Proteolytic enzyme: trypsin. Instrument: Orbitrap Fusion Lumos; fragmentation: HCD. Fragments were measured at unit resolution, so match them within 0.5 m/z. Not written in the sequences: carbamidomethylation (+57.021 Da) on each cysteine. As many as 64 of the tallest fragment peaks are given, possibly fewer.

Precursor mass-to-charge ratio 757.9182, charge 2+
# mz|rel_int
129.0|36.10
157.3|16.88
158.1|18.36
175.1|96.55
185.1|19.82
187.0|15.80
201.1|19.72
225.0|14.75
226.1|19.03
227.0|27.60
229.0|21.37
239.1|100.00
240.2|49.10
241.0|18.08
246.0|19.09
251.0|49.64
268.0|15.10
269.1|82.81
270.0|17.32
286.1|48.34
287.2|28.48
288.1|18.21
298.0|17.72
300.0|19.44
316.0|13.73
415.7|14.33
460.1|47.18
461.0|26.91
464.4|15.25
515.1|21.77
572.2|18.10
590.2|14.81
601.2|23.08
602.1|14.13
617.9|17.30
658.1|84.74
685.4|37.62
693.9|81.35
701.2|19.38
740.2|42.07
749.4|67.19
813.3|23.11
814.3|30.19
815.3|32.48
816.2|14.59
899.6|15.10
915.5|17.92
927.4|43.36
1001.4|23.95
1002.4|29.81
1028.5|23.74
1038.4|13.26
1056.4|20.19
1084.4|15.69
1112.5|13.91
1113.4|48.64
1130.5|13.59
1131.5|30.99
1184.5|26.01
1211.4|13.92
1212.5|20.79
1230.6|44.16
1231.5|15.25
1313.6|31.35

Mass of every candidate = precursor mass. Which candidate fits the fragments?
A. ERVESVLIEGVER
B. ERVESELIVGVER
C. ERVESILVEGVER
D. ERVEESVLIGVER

A.

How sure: high, 99%
Fragment assignments: 175.1 [y1], 269.1 [b2-NH3], 693.9 [y12 2+], 286.1 [b2], 460.1 [y4], 815.3 [y7], 1001.4 [y9], 813.3 [b7], 601.2 [b5], 1212.5 [y11-NH3], 158.1 [y1-NH3], 572.2 [y5-NH3], 268.0 [b2-H2O], 816.2 [y7 13C], 1112.5 [b10], 1130.5 [y10], 1038.4 [b9-NH3]